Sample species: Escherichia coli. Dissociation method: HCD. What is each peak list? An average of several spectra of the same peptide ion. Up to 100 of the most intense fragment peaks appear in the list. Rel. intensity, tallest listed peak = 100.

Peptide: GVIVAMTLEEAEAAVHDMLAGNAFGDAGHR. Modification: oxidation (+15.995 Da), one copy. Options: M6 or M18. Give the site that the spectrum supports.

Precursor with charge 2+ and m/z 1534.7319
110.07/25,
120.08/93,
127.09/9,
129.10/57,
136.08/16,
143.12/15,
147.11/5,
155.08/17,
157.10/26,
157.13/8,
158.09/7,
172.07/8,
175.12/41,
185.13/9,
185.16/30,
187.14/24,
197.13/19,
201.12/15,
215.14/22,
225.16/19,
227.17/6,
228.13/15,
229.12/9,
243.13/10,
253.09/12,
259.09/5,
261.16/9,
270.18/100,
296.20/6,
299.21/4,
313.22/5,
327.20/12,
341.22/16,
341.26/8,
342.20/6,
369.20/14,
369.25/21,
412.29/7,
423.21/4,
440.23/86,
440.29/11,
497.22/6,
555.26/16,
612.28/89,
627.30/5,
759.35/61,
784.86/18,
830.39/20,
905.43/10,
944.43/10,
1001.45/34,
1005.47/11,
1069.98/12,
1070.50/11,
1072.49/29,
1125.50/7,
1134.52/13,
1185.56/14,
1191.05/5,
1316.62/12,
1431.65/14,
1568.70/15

M6 bears the modification, and the peptide is GVIVAM[Oxidation]TLEEAEAAVHDMLAGNAFGDAGHR. Take y15++ at 784.86, y14 at 1431.65 and y15 at 1568.70: this evidence fits M6 and not M18.

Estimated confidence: 99%
Annotation: b3 (270.18), imm F (120.08), y6 (612.28), y4 (440.23), y7 (759.35), a2 (129.10), y1 (175.12), y10 (1001.45), y11 (1072.49), b2 (157.10), imm H (110.07), TL-CO internal (187.14), TL internal (215.14), b4 (369.25), y8 (830.39), TL-H2O internal (197.13), y15++ (784.86), y5 (555.26), y15 (1568.70), y3 (369.20), y14 (1431.65), y22++ (1134.52), y13 (1316.62), y21++ (1069.98), HD internal (253.09), b5 (440.29), y20++ (1005.47), y21++ isotope (1070.50), y18++ (905.43), y9 (944.43), LE internal (243.13), LA internal (185.13), GN internal (172.07), LA-CO internal (157.13), a4 (341.26), a5 (412.29), y22-H2O++ (1125.50), y1-NH3 (158.09), HDML internal (497.22), EE internal (259.09), y23++ (1191.05), y4-NH3 (423.21)